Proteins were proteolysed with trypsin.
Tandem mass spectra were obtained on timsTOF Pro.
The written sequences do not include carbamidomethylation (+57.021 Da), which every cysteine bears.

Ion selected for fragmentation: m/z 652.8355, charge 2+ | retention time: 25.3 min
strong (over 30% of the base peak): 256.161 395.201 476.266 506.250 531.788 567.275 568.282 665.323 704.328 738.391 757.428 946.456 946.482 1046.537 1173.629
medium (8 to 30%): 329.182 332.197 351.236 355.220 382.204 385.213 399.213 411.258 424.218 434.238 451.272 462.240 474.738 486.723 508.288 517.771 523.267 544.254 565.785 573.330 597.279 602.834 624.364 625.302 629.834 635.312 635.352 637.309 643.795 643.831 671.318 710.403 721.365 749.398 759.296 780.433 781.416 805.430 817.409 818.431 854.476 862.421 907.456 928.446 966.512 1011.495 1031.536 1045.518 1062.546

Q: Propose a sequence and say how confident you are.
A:
* MKVELHGESFK - 0.99

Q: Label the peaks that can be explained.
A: 506.250 = b9++, 523.267 = y9++, 567.275 = y5+, 643.831 = parent-H2O++, 704.328 = y6+, 710.403 = a6+, 721.365 = b6-NH3+, 738.391 = b6+, 817.409 = y7+, 928.446 = y8-H2O+, 946.456 = y8+, 1011.495 = b9+, 1045.518 = y9+, 1173.629 = y10+

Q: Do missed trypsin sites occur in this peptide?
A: 1 (after K2).

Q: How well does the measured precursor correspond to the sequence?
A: Error -2.3 ppm vs. calculated m/z 652.8370.

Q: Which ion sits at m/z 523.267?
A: The ion observed at m/z 523.267 is y9++. It represents the last 9 residues (VELHGESFK), charge 2+.

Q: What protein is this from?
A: Alpha-2-macroglobulin-like isoform X2 (LOC109067848, A0A9Q9Y0I3, Cyprinus carpio), residues 101 to 111; the same sequence is also encoded elsewhere (other genes: 10).